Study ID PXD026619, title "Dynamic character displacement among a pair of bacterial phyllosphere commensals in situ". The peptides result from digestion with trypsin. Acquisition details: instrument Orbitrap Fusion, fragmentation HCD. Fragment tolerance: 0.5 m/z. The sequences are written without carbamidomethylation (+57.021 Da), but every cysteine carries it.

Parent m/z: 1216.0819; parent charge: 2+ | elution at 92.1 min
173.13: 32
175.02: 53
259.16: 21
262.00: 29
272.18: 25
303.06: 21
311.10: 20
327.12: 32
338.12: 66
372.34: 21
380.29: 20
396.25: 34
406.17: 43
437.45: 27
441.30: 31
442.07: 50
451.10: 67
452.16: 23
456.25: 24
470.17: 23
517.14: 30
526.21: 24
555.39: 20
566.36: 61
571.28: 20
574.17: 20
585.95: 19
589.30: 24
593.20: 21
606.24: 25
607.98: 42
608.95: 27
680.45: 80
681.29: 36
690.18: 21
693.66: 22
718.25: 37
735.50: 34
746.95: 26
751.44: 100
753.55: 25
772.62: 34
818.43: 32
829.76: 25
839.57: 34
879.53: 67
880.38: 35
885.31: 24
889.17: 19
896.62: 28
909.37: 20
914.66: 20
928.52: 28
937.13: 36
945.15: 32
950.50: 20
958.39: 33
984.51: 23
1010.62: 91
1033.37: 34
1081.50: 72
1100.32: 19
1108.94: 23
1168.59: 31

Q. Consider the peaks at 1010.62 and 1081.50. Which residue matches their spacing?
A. The difference is 70.88, which corresponds to alanine (A), residue mass 71.04.

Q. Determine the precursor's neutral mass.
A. With 1.00728 as the proton mass, (m/z − 1.00728) × 2 = 2430.149 Da.

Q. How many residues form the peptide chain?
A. It contains 23 residues.

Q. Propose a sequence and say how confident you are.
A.
1. SLSGNFETSGAVLSAMQANDLYR - 99%

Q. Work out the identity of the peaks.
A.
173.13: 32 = a2
175.02: 53 = y1
259.16: 21 = none
262.00: 29 = none
272.18: 25 = none
303.06: 21 = none
311.10: 20 = none
327.12: 32 = none
338.12: 66 = y2
372.34: 21 = none
380.29: 20 = none
396.25: 34 = none
406.17: 43 = none
437.45: 27 = none
441.30: 31 = b5-H2O
442.07: 50 = none
451.10: 67 = y3
452.16: 23 = y3 13C
456.25: 24 = none
470.17: 23 = none
517.14: 30 = none
526.21: 24 = none
555.39: 20 = none
566.36: 61 = y4
571.28: 20 = none
574.17: 20 = none
585.95: 19 = none
589.30: 24 = b6-NH3
593.20: 21 = none
606.24: 25 = b6
607.98: 42 = none
608.95: 27 = none
680.45: 80 = y5
681.29: 36 = y5 13C
690.18: 21 = none
693.66: 22 = none
718.25: 37 = none
735.50: 34 = b7
746.95: 26 = none
751.44: 100 = y6
753.55: 25 = none
772.62: 34 = none
818.43: 32 = b8-H2O
829.76: 25 = none
839.57: 34 = none
879.53: 67 = y7
880.38: 35 = y7 13C
885.31: 24 = none
889.17: 19 = none
896.62: 28 = none
909.37: 20 = none
914.66: 20 = none
928.52: 28 = none
937.13: 36 = none
945.15: 32 = none
950.50: 20 = none
958.39: 33 = none
984.51: 23 = none
1010.62: 91 = y8
1033.37: 34 = none
1081.50: 72 = y9
1100.32: 19 = none
1108.94: 23 = none
1168.59: 31 = y10

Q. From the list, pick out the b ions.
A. b6 and b7.